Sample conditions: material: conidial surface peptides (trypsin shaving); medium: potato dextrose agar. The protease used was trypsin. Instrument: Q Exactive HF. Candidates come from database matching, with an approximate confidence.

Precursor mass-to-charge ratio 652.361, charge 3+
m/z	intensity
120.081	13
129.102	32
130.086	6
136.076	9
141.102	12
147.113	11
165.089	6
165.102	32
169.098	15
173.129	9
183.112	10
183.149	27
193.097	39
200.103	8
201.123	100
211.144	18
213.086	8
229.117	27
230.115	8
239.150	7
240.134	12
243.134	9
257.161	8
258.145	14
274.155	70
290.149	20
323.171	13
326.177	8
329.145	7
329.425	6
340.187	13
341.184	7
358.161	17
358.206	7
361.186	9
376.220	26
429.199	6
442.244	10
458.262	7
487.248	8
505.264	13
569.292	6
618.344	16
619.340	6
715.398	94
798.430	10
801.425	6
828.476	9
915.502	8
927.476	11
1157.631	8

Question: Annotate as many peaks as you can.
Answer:
y1-H2O+ 129.102
y1-NH3+ 130.086
y1+ 147.113
int(LP-CO) 183.149
int(AQ) 200.103
a2+ 201.123
int(LP) 211.144
b2+ 229.117
int(TQ) 230.115
int(LE) 243.134
y2-H2O+ 257.161
y2-NH3+ 258.145
int(EAQ) 329.145
int(PIE) 340.187
b3+ 358.161
y6++ 358.206
y3+ 376.220
b4+ 429.199
y8++ 458.262
y4-H2O+ 487.248
y4+ 505.264
int(PIETQ) 569.292
y5+ 618.344
y6+ 715.398
b7+ 798.430
y7+ 828.476
y8+ 915.502
b8+ 927.476
y10+ 1157.631

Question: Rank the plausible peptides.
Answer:
* DLEAQKIELSLPIETQK (0.99)